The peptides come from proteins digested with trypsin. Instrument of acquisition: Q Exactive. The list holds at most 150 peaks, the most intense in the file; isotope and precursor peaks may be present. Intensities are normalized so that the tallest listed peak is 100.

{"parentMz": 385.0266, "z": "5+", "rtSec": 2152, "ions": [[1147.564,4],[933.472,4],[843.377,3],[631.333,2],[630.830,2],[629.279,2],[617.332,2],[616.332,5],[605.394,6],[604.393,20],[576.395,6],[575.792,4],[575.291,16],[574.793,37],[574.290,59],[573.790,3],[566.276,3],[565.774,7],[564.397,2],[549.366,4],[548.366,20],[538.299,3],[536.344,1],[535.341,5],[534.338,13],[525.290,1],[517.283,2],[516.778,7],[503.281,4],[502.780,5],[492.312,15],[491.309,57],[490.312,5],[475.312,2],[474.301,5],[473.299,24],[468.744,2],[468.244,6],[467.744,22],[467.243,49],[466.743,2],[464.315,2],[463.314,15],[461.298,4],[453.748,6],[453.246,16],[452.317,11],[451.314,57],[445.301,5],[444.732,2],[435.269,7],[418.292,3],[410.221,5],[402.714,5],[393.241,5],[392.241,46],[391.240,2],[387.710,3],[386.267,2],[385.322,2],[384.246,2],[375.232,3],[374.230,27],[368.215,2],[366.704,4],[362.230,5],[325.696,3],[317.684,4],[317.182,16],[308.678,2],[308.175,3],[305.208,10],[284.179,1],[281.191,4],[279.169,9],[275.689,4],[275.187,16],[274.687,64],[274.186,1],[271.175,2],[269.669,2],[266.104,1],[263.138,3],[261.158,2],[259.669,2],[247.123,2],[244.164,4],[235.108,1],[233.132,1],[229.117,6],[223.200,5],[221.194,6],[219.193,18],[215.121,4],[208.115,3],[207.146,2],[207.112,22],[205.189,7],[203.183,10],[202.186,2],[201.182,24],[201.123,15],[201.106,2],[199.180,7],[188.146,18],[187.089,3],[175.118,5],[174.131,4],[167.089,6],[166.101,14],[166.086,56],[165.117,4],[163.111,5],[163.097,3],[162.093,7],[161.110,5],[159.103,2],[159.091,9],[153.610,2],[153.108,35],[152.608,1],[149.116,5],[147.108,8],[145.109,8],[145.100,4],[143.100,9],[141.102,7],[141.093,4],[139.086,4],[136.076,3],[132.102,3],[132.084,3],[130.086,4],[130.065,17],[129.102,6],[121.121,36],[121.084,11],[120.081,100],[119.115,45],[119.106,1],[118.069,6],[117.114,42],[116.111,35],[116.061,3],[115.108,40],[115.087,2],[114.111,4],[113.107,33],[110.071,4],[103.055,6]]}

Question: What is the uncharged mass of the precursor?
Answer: 1920.097 Da, where the mass equals 5 times (m/z − 1.00728).

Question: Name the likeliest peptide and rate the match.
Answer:
- [+304.2054]-GRDWNVDLIPK[+304.2054] (0.99)

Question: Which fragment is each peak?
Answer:
reporter ion	113.107
reporter ion	114.111
reporter ion	115.108
reporter ion	116.111
reporter ion	117.114
reporter ion	119.106
reporter ion	119.115
reporter ion	121.121
imm. W	159.091
b2++	259.669
y2++	274.687
y2++ 13C	275.187
y2++ 13C2	275.689
tag ion	305.208
b3-H2O++	308.175
b3-H2O++ 13C	308.678
b3++	317.182
b3++ 13C	317.684
b1	362.230
b4++	410.221
y1	451.314
y1 13C	452.317
b5++	467.243
b5++ 13C	467.744
b5++ 13C2	468.244
b5++ 13C3	468.744
b6++	516.778
b6++ 13C	517.283
y2	548.366
y2 13C	549.366
b7-NH3++	565.774
b7-NH3++ 13C	566.276
b7++	574.290
b7++ 13C	574.793
b7++ 13C2	575.291
b7++ 13C3	575.792
b3-NH3	616.332
b3-NH3 13C	617.332
b8++	630.830
b8++ 13C	631.333
b5	933.472
b7	1147.564